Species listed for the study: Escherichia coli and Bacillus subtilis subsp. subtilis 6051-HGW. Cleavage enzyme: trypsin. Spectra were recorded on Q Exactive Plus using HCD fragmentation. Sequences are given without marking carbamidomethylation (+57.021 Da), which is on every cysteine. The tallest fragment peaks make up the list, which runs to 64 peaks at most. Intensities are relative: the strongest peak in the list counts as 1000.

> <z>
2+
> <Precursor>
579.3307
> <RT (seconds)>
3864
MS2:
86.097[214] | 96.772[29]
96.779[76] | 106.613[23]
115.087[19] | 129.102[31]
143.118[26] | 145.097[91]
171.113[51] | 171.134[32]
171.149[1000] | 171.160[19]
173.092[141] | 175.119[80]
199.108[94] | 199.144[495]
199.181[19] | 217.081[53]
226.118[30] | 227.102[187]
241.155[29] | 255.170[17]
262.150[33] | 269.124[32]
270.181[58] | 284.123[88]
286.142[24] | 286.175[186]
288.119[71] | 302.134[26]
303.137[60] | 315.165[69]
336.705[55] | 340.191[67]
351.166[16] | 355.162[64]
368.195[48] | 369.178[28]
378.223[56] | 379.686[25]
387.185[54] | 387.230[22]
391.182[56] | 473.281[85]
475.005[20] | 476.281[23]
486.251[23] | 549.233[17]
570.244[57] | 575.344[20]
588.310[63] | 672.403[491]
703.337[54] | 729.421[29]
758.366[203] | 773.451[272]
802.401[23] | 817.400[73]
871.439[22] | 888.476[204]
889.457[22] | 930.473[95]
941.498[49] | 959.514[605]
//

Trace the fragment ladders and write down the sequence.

The precursor's neutral mass is 1156.647 Da, given m/z 579.3307 and charge 2+.

y ions in order from the C-terminus, measured from water plus a proton (19.018):
y1 175.119: +156.101 = R
y2 262.150: +87.031 = S
y4 476.281: +214.131 = a gap that fits L/I + T (order open)
y5 575.344: +99.063 = V
y6 672.403: +97.059 = P
y7 773.451: +101.048 = T
y8 888.476: +115.025 = D
y9 959.514: +71.038 = A
Whole peptide (MH+) minus the last y ion: 198.14 = a mass that would fit V + V

Reading the b ions from the N-terminus, with a proton (1.007) as the start:
b2 199.144: +198.137 = a mass that would fit V + V
b3 270.181: +71.037 = A
b5 486.251: +216.070 = a gap that fits D + T, or E + S (order open)

So far the sequence reads [198.137]ADTPV[214.131]SR, with masses in place of the unread parts.

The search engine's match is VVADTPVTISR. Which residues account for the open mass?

Gap 198.137 -> VV (198.137)
Gap 214.131 -> TI (214.132)
The whole peptide comes to 1156.645 Da, against 1156.647 measured.

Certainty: near certain, 99%
Matched peaks: a2 = 171.149 | y9 = 959.514 | b2 = 199.144 | y6 = 672.403 | y7 = 773.451 | L/I immonium = 86.097 | y8 = 888.476 | internal TP = 199.108 | y1 = 175.119 | internal ADT = 288.119 | b3 = 270.181 | y7-H2O++ = 378.223 | y6++ = 336.705 | internal VADT = 387.185 | internal DT = 217.081 | internal VA = 171.113 | y9-H2O = 941.498 | y2 = 262.150 | internal VA-CO = 143.118 | y4 = 476.281 | b5 = 486.251 | y7++ = 387.230 | y5 = 575.344